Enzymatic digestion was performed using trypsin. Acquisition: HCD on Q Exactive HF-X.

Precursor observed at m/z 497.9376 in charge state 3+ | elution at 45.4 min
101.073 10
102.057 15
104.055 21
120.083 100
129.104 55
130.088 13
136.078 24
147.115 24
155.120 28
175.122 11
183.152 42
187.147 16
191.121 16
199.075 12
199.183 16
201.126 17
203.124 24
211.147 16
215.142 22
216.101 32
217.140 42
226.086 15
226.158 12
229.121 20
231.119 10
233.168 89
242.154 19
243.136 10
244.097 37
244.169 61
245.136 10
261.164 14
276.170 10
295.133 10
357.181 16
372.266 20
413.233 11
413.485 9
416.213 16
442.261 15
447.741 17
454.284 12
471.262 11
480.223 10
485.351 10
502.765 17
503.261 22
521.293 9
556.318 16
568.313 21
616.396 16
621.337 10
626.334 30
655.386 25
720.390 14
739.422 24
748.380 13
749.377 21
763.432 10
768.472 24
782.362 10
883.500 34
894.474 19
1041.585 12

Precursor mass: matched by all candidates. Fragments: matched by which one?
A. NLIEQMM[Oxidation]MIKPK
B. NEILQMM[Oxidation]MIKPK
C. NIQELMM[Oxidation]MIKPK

Option B, NEILQMM[Oxidation]MIKPK.

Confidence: fairly high, 90%
Peak assignments: 244.17 [y2], 129.10 [y1-H2O], 244.10 [b2], 216.10 [a2], 147.12 [y1], 503.26 [y8-NH3^2], 104.06 [imm. M], 568.31 [y9^2], 372.27 [y3], 894.47 [y7], 447.74 [y7^2], 616.40 [y5], 357.18 [b3], 226.09 [b2-H2O], 102.06 [imm. E], 130.09 [y1-NH3], 226.16 [y2-H2O], 101.07 [imm. Q], 485.35 [y4], 763.43 [y6]